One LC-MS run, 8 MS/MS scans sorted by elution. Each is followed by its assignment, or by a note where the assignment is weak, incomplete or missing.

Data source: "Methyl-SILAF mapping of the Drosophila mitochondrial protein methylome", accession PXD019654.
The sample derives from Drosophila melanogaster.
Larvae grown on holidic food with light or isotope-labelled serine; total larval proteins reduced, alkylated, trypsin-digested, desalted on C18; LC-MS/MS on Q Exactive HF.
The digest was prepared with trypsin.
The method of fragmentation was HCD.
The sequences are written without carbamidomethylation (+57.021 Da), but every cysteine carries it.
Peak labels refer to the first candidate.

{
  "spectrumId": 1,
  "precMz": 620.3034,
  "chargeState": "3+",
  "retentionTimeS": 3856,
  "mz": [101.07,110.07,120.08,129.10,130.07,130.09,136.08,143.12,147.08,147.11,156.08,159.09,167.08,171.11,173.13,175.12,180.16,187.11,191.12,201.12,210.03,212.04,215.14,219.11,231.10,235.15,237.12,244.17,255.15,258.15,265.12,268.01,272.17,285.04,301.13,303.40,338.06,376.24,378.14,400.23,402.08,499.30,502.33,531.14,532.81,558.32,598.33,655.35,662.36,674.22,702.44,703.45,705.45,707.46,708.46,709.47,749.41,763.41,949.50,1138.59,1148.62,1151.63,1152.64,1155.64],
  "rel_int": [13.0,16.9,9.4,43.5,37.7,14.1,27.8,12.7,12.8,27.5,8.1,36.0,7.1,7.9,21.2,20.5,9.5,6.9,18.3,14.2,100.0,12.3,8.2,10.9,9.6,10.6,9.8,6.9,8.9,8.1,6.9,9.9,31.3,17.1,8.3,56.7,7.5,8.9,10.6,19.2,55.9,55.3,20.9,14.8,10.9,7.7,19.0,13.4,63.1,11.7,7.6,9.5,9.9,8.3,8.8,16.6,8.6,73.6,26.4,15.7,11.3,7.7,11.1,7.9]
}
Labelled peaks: y(1) +R 175.12 | y(2) +P 272.17 | y(3) +Q 400.23 | y(4) +V 499.30 | y(5) +Y 662.36 | y(6) +T 763.41 | y(7) +W 949.50 | y(2)-17 255.15 | b(3)-18 378.14 | a(2) 231.10 | Imm-Q 101.07 | Imm-H 110.07 | Imm-Y 136.08 | Imm-W 159.09
Sequence: EEHKNQGSWTYVQPR (prob. 99%)
PTMs: none
Chemical formula: C81H119N25O26
Monoisotopic mass: 1857.8758 Da
Intensity explained: 34%
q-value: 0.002
Protein: 2-oxoglutarate dehydrogenase, mitochondrial (Ogdh1, A8JNU6)
Protein positions: 950-964

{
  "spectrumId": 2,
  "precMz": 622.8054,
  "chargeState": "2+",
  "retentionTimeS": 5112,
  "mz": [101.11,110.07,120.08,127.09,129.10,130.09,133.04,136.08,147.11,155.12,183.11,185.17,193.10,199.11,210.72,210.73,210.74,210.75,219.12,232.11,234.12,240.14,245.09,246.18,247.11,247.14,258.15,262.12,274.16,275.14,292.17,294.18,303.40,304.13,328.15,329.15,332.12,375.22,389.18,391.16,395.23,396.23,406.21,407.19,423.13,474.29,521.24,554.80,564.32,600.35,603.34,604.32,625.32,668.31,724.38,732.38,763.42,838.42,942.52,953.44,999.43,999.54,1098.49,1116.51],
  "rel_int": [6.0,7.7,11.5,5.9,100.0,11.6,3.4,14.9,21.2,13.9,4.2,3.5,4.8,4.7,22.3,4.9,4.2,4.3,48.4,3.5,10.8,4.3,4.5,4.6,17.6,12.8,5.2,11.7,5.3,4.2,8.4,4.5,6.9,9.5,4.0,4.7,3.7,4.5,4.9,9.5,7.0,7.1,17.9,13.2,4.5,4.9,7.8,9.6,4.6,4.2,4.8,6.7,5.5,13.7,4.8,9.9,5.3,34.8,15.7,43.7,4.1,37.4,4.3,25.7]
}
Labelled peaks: y(1) +K 147.11 | y(2) +V 246.18 | y(3) +C 406.21 | y(4) +D 521.24 | y(5) +F 668.31 | y(7) +GI 838.42 | y(8) +N[+0.9840] 953.44 | y(9) +Y 1116.51 | b(2) +KY 292.17 | b(3) +N[+0.9840] 407.19 | b(8) 999.43 | b(9) +V 1098.49 | y(1)-18 129.10 | y(1)-17 130.09 | b(2)-18 274.16 | b(2)-17 275.14 | b(3)-18 389.18 | a(1) 101.11 | internal FDC 423.13 | Imm-F 120.08 | Imm-C(cam) 133.04 | Imm-Y 136.08
Sequence: KYN[+0.9840]GIFDCVK (prob. 99%)
PTMs: deamidation on N3
Chemical formula: C56H85N13O17S
Monoisotopic mass: 1243.5907 Da
Intensity explained: 49%
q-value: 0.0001
Protein: Citrate transport protein (sea, Q7KSQ0)
Protein positions: 71-80

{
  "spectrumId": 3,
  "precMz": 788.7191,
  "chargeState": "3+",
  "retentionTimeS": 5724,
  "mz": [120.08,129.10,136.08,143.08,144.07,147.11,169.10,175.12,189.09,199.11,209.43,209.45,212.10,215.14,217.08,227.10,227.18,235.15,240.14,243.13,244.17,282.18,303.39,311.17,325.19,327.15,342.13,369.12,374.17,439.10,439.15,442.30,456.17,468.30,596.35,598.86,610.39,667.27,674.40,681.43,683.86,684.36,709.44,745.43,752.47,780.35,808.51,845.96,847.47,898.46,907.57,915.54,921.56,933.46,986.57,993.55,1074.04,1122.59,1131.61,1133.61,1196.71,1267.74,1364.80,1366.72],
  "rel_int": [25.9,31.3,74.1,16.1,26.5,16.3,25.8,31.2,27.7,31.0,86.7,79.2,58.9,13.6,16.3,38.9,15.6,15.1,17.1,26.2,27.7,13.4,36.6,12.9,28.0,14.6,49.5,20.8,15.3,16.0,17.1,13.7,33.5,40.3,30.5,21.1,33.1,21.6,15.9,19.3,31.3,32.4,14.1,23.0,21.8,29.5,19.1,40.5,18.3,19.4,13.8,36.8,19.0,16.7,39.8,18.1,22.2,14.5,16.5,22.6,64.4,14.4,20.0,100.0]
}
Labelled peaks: y(1) +R 175.12 | y(5) 674.40 | y(6) +A 745.43 | y(8) +FT 993.55 | y(9) +E 1122.59 | y(11) +PF 1366.72 | y(11)(2+) 683.86 | y(14)(2+) +PNI 845.96 | b(2) +DT 217.08 | a(2) 189.09 | Imm-F 120.08 | y(11)(2+) isotope 684.36
Sequence: DTPEDNPNIPFEFTAENKKR with an M+2 precursor (prob. 80%) or DTPEDN[+0.9840]PNIPFEFTAENKKR with an M+1 precursor (prob. 10%)
Protein: GH08937p (ND-24, Q7JYN2)
Protein positions: 63-82

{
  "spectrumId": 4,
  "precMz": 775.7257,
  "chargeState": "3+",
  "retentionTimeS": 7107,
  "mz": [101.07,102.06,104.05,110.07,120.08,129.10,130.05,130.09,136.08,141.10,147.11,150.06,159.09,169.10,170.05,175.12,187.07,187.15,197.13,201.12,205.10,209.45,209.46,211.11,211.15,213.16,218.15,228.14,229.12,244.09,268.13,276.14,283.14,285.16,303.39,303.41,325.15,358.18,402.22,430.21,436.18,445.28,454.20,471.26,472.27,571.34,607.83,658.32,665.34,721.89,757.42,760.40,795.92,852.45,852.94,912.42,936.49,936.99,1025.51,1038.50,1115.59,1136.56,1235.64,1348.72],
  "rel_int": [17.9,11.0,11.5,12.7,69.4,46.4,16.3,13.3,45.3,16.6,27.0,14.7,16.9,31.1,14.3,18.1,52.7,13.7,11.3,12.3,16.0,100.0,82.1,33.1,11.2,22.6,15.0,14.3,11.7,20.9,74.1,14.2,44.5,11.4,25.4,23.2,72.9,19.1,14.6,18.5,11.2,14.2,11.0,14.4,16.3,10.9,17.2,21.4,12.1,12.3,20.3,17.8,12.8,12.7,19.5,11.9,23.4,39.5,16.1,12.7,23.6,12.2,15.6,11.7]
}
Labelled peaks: none
Sequence: unassigned

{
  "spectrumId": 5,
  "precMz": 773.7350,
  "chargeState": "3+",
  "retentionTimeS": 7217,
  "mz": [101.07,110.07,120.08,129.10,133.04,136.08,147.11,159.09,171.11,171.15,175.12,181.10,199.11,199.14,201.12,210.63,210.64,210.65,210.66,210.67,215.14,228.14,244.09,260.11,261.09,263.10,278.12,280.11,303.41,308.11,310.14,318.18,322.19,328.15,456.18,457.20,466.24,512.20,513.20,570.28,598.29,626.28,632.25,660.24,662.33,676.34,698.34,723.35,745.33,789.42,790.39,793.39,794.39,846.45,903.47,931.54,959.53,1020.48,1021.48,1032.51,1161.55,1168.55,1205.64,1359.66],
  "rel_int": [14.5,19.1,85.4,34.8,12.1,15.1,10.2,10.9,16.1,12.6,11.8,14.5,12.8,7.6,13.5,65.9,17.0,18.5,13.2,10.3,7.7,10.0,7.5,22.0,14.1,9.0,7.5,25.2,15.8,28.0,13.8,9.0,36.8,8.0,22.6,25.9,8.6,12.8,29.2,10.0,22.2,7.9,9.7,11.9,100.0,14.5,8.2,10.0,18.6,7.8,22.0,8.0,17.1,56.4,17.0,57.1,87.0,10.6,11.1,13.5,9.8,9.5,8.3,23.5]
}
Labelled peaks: y(1) +R 175.12 | y(2) +F 322.19 | y(5) +PQD 662.33 | y(6) +Q 790.39 | y(7) +L 903.47 | y(8) +E 1032.51 | y(9) +E 1161.55 | y(11) +PT 1359.66 | b(5) 676.34 | b(6) +L 789.42 | b(7) +G 846.45 | b(8) +I 959.53 | a(8) 931.54 | internal PTE-18 310.14 | internal PTE 328.15 | internal PTEE 457.20 | internal PTEEL 570.28 | internal PTEELQ 698.34 | Imm-Q 101.07 | Imm-F 120.08 | Imm-Y 136.08
Sequence: RLNYELGIPTEELQPQDFR with an M+1 precursor (prob. 99%)
PTMs: none
Chemical formula: C103H160N28O33
Monoisotopic mass: 2317.1703 Da
Intensity explained: 49%
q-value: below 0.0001

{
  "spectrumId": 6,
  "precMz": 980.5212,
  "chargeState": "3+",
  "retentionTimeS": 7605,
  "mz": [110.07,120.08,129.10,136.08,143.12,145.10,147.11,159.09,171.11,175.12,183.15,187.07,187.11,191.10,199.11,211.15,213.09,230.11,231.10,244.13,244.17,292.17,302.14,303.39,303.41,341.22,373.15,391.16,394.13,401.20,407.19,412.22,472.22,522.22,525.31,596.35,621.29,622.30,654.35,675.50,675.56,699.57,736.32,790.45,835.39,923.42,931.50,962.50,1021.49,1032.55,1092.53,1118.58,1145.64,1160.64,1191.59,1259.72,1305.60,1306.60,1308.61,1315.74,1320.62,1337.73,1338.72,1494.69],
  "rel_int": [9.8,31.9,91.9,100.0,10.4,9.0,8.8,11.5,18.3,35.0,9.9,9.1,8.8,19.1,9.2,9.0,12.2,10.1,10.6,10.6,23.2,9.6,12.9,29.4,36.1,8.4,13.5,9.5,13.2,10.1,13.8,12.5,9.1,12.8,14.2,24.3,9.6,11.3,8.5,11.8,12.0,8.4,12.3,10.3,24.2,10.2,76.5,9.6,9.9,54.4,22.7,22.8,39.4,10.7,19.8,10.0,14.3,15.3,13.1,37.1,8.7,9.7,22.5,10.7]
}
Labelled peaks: y(1) +R 175.12 | y(5) 622.30 | y(8) +PIV 931.50 | y(9) +T 1032.55 | y(10) +I 1145.64 | y(12) +GL 1315.74 | b(2) +KY 292.17 | b(3) +D 407.19 | b(4) +D 522.22 | b(5) +V 621.29 | b(6) +D 736.32 | b(7) +V 835.39 | b(9) +SV 1021.49 | b(10) +A 1092.53 | b(11) +V 1191.59 | b(14) +STD 1494.69 | internal VA-28 143.12 | internal VA 171.11 | internal PI-28 183.15 | internal AD 187.07 | internal VS 187.11 | internal TP 199.11 | internal PI 211.15 | internal DK 244.13 | internal DVS 302.14 | internal YDD 394.13 | internal VDVS 401.20 | Imm-F 120.08 | Imm-Y 136.08
Sequence: KYDDVDVSVAVSTDKGLITPIVFNADR with an M+2 precursor (prob. 99%)
PTMs: none
Chemical formula: C130H209N33O44
Monoisotopic mass: 2936.5131 Da
Intensity explained: 54%
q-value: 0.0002

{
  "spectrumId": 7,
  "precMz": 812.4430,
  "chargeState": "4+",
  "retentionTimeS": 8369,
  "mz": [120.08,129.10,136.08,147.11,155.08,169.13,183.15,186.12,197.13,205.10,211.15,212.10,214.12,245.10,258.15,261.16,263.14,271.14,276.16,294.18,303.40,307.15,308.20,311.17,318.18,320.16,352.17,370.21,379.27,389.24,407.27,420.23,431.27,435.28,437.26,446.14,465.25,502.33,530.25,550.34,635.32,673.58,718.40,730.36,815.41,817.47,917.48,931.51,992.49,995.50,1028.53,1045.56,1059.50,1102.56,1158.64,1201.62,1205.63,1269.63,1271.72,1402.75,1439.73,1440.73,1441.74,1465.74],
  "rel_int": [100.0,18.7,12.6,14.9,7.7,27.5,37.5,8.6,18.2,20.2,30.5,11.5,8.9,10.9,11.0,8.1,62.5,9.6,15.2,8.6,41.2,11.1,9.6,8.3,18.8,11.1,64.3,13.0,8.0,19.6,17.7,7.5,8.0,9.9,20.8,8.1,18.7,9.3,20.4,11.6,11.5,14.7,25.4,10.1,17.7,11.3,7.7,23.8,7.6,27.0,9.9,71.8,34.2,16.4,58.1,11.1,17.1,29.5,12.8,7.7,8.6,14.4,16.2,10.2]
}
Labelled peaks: y(7) 815.41 | y(9) +PM[+15.9949] 1059.50 | y(9)(2+) 530.25 | y(11) +PL 1269.63 | y(11)(2+) 635.32 | b(8) 917.48 | b(10) +GQ 1102.56 | b(11) +V 1201.62 | y(9)-64 995.50 | y(11)-64 1205.63 | internal GVN 271.14 | internal PVP 294.18 | internal PIP 308.20 | internal NVP 311.17 | internal VGVN 370.21 | internal VPIP 407.27 | Imm-F 120.08
Sequence: KFVNEIDAGQVGVNVPIPVPLPM[+15.9949]FSFTGTR with an M+1 precursor (prob. 55%) or KFVNEIDAGQVGVN[+0.9840]VPIPVPLPM[+15.9949]FSFTGTR (prob. 5%)

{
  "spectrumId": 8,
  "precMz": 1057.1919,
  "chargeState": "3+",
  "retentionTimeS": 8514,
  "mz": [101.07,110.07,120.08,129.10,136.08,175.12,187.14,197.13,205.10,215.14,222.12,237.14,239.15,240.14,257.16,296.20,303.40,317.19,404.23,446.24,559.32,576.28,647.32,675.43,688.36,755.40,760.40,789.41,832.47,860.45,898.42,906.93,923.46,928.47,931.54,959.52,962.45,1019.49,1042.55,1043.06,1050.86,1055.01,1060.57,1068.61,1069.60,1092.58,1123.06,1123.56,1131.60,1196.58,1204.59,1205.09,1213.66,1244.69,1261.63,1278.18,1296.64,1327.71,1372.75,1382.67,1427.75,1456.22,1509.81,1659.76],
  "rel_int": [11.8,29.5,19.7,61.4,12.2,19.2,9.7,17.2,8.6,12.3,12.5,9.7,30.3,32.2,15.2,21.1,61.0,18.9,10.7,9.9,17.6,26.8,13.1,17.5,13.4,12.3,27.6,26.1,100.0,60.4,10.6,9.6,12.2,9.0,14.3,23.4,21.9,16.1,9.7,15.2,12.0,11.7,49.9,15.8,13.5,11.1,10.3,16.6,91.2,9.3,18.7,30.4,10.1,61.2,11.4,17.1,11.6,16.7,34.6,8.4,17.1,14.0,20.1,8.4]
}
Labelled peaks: y(1) +R 175.12 | y(3) +AA 317.19 | y(4) +E 446.24 | y(5) +I 559.32 | y(6) +E 688.36 | y(7) +T 789.41 | y(8) +A 860.45 | y(9) +V 959.52 | y(10) +T 1060.57 | y(11) +A 1131.60 | y(12) +I 1244.69 | y(13) +Q 1372.75 | y(14) +H 1509.81 | y(14)(2+) 755.40 | y(17)(2+) +SMQ 928.47 | y(20)(2+) +NFQ 1123.06 | y(21)(2+) +Y 1204.59 | y(25)(2+) 1382.67 | y(26)(2+) +F 1456.22 | b(2) +KQ 257.16 | b(3) +F 404.23 | b(5) +GD 576.28 | b(6) +A 647.32 | b(7) +I 760.40 | b(8) +Y 923.46 | b(15)(2+) 898.42 | b(16)(2+) +Q 962.45 | y(10)-18 1042.55 | b(2)-18 239.15 | b(2)-17 240.14 | b(4)-18(2+) 222.12 | b(9)-18 1019.49 | precursor-17(3+) 1050.86 | internal FG 205.10 | Imm-Q 101.07 | Imm-H 110.07 | Imm-F 120.08 | Imm-Y 136.08 | y(20)(2+) isotope 1123.56 | y(21)(2+) isotope 1205.09
Sequence: KQFGDAIYNFQSMQHQIATVATEIEAAR with an M+2 precursor (prob. 85%)
PTMs: none
Chemical formula: C139H215N39O44S
Monoisotopic mass: 3166.5506 Da
Intensity explained: 64%
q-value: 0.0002